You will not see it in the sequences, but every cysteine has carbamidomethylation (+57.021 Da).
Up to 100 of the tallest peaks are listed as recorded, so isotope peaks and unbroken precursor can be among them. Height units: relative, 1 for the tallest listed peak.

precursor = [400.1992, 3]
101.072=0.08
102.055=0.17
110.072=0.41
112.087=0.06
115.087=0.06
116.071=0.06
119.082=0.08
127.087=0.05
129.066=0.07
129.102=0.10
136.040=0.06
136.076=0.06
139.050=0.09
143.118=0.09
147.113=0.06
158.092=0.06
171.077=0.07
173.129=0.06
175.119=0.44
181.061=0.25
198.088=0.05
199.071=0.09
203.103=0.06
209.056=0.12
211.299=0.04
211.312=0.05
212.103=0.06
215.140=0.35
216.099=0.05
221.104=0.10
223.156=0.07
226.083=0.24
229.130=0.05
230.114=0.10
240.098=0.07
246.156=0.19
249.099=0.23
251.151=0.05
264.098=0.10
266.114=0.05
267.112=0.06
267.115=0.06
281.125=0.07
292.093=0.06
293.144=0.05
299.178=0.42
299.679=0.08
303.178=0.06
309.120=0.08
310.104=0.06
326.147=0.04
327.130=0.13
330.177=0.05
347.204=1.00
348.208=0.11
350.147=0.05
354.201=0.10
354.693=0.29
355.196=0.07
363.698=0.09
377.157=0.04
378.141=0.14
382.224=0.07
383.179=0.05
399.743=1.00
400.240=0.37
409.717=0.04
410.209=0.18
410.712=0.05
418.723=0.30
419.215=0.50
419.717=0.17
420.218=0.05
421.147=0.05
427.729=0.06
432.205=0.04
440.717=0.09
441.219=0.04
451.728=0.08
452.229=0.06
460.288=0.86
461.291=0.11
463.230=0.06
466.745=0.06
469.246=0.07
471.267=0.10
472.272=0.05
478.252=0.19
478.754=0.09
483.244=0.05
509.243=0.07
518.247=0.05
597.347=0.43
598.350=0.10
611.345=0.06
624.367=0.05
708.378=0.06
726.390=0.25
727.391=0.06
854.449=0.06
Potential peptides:
1. ENTQQ[Deamidated]HITAR: 99%
Mass error: +1.6 ppm | Species: Homo sapiens | Observed mass: 1197.576 Da | Order not shown by the fragments: E1-N2
Fragment ions:
y1 175.119
y2 246.156
y3 347.204
y4 460.288
y5 597.347
y5(2+) 299.178
y6 726.390
y6(2+) 363.698
y7 854.449
y7(2+) 427.729
y8(2+) 478.252
y1-NH3 158.092
y2-NH3 229.130
y3-NH3 330.177
y6-H2O 708.378
y6-H2O(2+) 354.693
y7-H2O(2+) 418.723
y7-NH3(2+) 419.215
y8-H2O(2+) 469.246
b2-H2O 226.083
b3-H2O 327.130
a1 102.055
a2 216.099
int(TQ-H2O) 212.103
int(IT) 215.140
int(HI-CO) 223.156
int(TQ) 230.114
int(HI) 251.151
imm. Q 101.072
imm. H 110.072
imm. R-NH3 112.087
y5(2+) isotope 299.679
y3 isotope 348.208
y6-H2O(2+) isotope 355.196
y7-NH3(2+) isotope 419.717
y7-NH3(2+) 2nd isotope 420.218
y4 isotope 461.291
y8(2+) isotope 478.754
y5 isotope 598.350
y6 isotope 727.391

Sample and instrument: In terms of species, the sample is from Homo sapiens. Protein cleavage by trypsin. For these spectra the fragmentation method was HCD.